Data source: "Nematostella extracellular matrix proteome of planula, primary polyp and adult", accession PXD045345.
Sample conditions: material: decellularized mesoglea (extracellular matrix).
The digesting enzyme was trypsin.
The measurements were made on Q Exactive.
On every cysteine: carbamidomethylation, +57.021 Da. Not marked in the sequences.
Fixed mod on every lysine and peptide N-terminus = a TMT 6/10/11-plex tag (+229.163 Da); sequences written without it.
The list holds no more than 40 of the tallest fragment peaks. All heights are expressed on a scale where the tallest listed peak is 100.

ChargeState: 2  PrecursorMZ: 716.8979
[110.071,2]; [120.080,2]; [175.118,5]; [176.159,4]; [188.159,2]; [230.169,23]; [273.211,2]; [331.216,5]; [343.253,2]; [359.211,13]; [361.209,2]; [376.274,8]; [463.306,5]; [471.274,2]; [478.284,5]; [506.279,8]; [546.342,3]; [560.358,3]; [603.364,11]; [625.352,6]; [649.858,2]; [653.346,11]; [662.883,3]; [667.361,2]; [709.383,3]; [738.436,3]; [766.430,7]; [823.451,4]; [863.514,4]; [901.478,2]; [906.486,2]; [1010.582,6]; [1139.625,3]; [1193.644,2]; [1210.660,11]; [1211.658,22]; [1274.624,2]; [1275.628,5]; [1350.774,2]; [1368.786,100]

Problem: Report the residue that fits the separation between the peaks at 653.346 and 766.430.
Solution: They sit 113.084 apart, and that matches leucine or isoleucine (L/I) (residue mass 113.084).

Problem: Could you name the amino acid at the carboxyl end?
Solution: That is lysine (K).

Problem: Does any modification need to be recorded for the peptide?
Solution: Yes. Mods: oxidation on M6.

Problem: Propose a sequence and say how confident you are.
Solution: EFFLGM[Oxidation]SK - 0.99

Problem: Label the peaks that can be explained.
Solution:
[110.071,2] ?; [120.080,2] imm F; [175.118,5] ?; [176.159,4] ?; [188.159,2] ?; [230.169,23] whole tag; [273.211,2] ?; [331.216,5] a1; [343.253,2] ?; [359.211,13] b1; [361.209,2] ?; [376.274,8] y1; [463.306,5] y2; [471.274,2] ?; [478.284,5] a2; [506.279,8] b2; [546.342,3] y3-CH4SO; [560.358,3] ?; [603.364,11] y4-CH4SO; [625.352,6] a3; [649.858,2] ?; [653.346,11] b3; [662.883,3] ?; [667.361,2] y4; [709.383,3] ?; [738.436,3] a4; [766.430,7] b4; [823.451,4] b5; [863.514,4] y6-CH4SO; [901.478,2] ?; [906.486,2] b6-CH4SO; [1010.582,6] y7-CH4SO; [1139.625,3] ?; [1193.644,2] ?; [1210.660,11] ?; [1211.658,22] ?; [1274.624,2] ?; [1275.628,5] ?; [1350.774,2] ?; [1368.786,100] ?

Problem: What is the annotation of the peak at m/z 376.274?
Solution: m/z 376.274 is labelled y1, which refers to the last residue (K), charge 1+.

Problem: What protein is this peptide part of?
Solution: Uncharacterized protein (NEMVEDRAFT_v1g238064, A7RGF1), residues 200 to 207.

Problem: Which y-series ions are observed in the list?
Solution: y1, y2 and y4.

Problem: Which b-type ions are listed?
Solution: b1, b2, b3, b4 and b5.